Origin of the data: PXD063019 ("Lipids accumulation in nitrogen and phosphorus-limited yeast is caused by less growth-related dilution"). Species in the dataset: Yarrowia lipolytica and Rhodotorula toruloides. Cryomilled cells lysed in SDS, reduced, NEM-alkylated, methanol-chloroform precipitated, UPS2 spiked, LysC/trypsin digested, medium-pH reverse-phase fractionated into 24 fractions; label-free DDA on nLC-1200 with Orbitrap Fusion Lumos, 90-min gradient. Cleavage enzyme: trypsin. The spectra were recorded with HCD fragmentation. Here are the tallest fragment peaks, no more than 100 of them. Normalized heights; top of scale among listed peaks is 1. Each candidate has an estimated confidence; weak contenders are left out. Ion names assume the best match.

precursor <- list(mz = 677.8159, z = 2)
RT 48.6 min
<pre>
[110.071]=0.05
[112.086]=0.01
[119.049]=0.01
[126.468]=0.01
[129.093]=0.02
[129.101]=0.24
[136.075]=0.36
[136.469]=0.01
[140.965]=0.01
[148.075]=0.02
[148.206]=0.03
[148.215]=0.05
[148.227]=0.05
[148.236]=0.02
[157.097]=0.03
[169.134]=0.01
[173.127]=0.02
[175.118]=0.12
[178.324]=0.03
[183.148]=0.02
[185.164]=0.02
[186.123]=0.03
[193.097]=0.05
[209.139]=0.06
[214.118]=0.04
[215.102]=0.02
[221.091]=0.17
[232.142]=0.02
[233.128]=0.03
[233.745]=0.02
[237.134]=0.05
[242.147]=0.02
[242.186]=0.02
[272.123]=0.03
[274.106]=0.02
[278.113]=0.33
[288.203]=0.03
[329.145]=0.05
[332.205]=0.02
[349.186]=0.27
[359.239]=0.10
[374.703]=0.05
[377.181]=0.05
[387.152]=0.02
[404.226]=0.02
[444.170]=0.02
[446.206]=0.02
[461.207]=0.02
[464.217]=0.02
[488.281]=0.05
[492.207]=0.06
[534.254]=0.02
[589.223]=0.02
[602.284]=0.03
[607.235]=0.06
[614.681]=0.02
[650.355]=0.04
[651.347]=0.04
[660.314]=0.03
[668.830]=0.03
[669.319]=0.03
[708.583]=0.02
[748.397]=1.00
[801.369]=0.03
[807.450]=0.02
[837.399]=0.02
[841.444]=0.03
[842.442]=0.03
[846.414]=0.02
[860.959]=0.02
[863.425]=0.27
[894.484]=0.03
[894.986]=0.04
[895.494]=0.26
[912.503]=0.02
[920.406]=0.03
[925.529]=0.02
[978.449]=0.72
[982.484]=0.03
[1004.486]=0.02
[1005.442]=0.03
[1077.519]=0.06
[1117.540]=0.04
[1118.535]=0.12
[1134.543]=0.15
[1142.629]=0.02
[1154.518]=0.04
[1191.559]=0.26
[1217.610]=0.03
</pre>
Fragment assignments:
ion	m/z
y1 +R	175.118
y2 +I	288.203
y3 +A	359.239
y4 +E	488.281
y5 +Y	651.347
y6 +P	748.397
y6^2+	374.703
y7 +D	863.425
y8 +D	978.449
y9 +V	1077.519
y10 +G	1134.543
y11 +G	1191.559
b2 +YG	221.091
b3 +G	278.113
b4 +V	377.181
b5 +D	492.207
b6 +D	607.235
b6-H2O	589.223
a2	193.097
a4	349.186
GV-CO internal	129.101
GV internal	157.097
GGV internal	214.118
VD internal	215.102
GVD internal	272.123
GGVD internal	329.145
GVDD internal	387.152
R-NH3 immonium	112.086
Y immonium	136.075
First choice: YGGVDDPYEAIR
Probability correct: 99%
Calculated mass: 1353.6201 Da | Precursor error: -2.1 ppm | Matched intensity: 71% | Bonds covered: 11 of 11 | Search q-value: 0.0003 | Neutral mass: 1353.617 Da | Residues whose order the peaks leave open: none